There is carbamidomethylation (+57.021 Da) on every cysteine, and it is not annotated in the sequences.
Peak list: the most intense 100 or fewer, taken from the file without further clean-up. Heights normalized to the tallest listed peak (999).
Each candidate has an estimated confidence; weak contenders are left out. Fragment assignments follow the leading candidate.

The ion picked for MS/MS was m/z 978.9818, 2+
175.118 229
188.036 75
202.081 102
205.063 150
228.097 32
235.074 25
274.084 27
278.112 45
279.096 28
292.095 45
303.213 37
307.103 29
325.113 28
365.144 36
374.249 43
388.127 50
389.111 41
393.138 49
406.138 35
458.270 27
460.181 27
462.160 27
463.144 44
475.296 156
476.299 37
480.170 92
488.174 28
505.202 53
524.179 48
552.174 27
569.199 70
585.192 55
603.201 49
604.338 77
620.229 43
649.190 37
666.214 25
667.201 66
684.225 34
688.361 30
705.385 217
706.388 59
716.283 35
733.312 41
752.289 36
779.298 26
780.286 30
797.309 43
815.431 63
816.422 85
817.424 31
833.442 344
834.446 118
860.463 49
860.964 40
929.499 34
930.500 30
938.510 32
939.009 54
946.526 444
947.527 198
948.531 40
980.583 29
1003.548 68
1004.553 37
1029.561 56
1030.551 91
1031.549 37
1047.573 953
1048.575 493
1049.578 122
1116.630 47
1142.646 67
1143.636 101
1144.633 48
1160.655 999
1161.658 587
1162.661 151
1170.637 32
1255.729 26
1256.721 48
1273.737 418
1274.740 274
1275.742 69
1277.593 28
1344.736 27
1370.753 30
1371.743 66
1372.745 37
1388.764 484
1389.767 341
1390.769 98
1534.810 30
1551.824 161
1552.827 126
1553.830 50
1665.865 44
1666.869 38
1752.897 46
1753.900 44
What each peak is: 1160.655 y10, 1047.573 y9, 1161.658 y10 iso1, 1048.575 y9 iso1, 1388.764 y12, 946.526 y8, 1273.737 y11, 833.442 y7, 1389.767 y12 iso1, 1274.740 y11 iso1, 175.118 y1, 705.385 y6, 947.527 y8 iso1, 1551.824 y13, 475.296 y4, 1162.661 y10 iso2, 205.063 b2, 1552.827 y13 iso1, 1049.578 y9 iso2, 834.446 y7 iso1, 202.081 internal SN, 1143.636 y10-NH3, 1390.769 y12 iso2, 480.170 internal SNYD, 1030.551 y9-NH3, 816.422 y7-NH3, 604.338 y5, 569.199 b5, 1275.742 y11 iso2, 1142.646 y10-H2O, 667.201 b6-NH3, 1371.743 y12-NH3, 815.431 y7-H2O, 706.388 y6 iso1, 1029.561 y9-H2O, 505.202 b5-CH4SO, 1553.830 y13 iso2, 388.127 b4-H2O, 393.138 internal NYD, 1144.633 y10-NH3 iso1, 1256.721 y11-NH3, 1752.897 y15, 292.095 b3, 278.112 internal NY, 1665.865 y14, 1753.900 y15 iso1, 620.229 b6-CH4SO, 374.249 y3, 797.309 b7, 733.312 b7-CH4SO, 389.111 b4-NH3, 948.531 y8 iso2, 1666.869 y14 iso1, 303.213 y2, 1031.549 y9-NH3 iso1, 476.299 y4 iso1, 1372.745 y12-NH3 iso1, 365.144 internal SNY, 406.138 b4, 684.225 b6, 929.499 y8-NH3, 228.097 b3-CH4SO, 817.424 y7-NH3 iso1, 1370.753 y12-H2O, 780.286 b7-NH3, 1534.810 y13-NH3, 930.500 y8-NH3 iso1, 688.361 y6-NH3, 279.096 internal YD, 274.084 b3-H2O, 552.174 b5-NH3, 458.270 y4-NH3, 779.298 b7-H2O, 1255.729 y11-H2O, 666.214 b6-H2O, 235.074 internal M[+15.9949]S
Possible identities:
1. GM[+15.9949]SNYDILTLQTETAKR	99%
Modified residues: oxidation on M2 | Elemental formula: C82H137N23O30S | Intensity explained: 91% | Cleavages seen: 15 of 16 | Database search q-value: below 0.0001

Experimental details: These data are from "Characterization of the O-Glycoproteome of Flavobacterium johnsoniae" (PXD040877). The sample material stems from Flavobacterium johnsoniae UW101. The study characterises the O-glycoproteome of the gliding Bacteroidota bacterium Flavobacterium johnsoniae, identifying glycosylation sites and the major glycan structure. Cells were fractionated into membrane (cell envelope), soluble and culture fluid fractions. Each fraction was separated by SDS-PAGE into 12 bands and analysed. Sample details: strain: UW101; material: soluble fraction; extract: SDS-PAGE gel bands, trypsin digest. The digestion used trypsin. The instrument was Orbitrap Fusion Lumos.